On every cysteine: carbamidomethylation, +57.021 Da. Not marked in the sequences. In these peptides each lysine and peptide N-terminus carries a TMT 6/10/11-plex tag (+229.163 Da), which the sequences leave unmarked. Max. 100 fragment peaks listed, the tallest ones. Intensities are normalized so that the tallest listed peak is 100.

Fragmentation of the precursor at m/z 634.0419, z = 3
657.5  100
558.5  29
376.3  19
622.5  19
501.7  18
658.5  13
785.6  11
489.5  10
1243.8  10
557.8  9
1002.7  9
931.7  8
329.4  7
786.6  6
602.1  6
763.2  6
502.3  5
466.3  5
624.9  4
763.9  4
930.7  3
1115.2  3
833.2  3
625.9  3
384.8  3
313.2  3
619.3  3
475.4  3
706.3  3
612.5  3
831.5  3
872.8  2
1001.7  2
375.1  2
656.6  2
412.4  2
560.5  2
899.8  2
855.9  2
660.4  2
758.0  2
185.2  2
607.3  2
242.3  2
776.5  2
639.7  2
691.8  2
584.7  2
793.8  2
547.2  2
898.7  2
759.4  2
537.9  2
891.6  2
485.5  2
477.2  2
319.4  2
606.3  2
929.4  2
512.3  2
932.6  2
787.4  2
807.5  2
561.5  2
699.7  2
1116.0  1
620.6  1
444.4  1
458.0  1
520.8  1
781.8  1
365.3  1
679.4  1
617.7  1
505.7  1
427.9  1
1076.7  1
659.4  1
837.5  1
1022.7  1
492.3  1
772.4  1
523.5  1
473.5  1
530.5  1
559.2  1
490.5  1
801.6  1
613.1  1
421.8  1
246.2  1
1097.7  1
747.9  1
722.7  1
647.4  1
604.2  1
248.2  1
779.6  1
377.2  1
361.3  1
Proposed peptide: GDVTTQ[Deamidated]VALQPALK
Probability correct: 0.70
Lower-ranked matches: another sequence or form, 0.30
Neutral mass: 1899.104 Da
Assigned peaks: y4 (657.5) | b9++ (558.5) | y1 (376.3) | b10++ (622.5) | b8++ or b3 (501.7) | y4 isotope (658.5) | y5 (785.6) | y2 (489.5) | b10 (1243.8) | b8 (1002.7) | b7 (931.7) | y4++ (329.4) | y5 isotope (786.6) | b13++ (763.2) | b7++ (466.3) | y3 (560.5) | b7 isotope (932.6) | y2 isotope (490.5) | y1 isotope (377.2)

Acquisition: The biological source of the sample is Mus musculus. Conditions of this sample: strain: Diversity Outbred; material: heart; mixed in run: 10 mice of ages 6, 12 and 18 months, both sexes. Cleaved with trypsin. Instrument = Orbitrap Fusion; fragmentation = CID. Fragment m/z values are accurate only to about 0.5.